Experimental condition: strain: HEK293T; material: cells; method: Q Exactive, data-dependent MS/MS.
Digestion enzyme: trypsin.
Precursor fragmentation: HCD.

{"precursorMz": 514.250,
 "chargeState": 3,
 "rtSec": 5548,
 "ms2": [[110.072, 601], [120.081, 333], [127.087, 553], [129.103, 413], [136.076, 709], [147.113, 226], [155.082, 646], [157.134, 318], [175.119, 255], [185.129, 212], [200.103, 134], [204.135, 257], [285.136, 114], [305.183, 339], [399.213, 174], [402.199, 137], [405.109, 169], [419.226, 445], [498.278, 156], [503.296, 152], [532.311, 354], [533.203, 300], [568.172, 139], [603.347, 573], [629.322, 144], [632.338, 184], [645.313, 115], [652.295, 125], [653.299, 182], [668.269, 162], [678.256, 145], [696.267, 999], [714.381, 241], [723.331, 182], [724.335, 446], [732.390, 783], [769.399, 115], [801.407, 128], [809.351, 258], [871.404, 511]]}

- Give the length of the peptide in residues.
  Number of residues: 13.

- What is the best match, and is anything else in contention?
  KC(cam)DEYIEALNTGK
Assignment confidence: high

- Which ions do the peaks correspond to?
  y1 147.113 | y2 204.135 | y3 305.183 | y4 419.226 | y5 532.311 | y6 603.347 | y7 732.390 | b4 533.203 | b5 696.267 | b6 809.351 | y1-18 129.103 | y4-17 402.199 | y7-18 714.381 | b5-18 678.256 | a5 668.269 | int(AL-28) 157.134 | int(AL) 185.129 | int(C(cam)DE) 405.109 | int(C(cam)DEY) 568.172 | Imm-Y 136.076